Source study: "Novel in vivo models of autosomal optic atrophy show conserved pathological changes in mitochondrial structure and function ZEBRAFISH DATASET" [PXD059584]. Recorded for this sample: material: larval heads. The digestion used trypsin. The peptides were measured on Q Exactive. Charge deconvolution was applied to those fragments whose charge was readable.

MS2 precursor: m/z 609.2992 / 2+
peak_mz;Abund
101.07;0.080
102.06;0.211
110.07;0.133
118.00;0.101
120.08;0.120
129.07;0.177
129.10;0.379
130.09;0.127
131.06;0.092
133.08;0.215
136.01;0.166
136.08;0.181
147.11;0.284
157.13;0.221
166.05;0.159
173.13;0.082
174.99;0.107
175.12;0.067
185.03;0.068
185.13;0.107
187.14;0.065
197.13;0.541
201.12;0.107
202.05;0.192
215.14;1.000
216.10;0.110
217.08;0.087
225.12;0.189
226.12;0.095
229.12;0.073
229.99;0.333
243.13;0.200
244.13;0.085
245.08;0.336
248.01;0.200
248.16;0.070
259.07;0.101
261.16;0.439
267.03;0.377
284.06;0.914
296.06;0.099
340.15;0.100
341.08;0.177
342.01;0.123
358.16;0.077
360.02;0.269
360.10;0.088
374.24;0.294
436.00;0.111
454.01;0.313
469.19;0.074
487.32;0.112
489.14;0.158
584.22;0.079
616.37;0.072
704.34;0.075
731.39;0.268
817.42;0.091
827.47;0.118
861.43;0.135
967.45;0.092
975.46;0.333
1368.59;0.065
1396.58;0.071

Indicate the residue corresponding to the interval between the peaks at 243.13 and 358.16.
Spacing 115.03 -> aspartate (D), residue mass 115.03.

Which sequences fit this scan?
EIDEDEILNK
Estimated confidence: 0.99
Runners-up: none close

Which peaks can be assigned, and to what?
a1 (102.06), y1-H2O (129.10), y1-NH3 (130.09), y1 (147.11), a2 (215.14), b2-H2O (225.12), b2 (243.13), y2-NH3 (244.13), y2 (261.16), b3-H2O (340.15), b3 (358.16), internal DED (360.10), y3 (374.24), b4-H2O (469.19), y4 (487.32), internal DEDE (489.14), b5-H2O (584.22), y5 (616.37), y6 (731.39), y8 (975.46)

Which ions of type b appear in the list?
b2 and b3.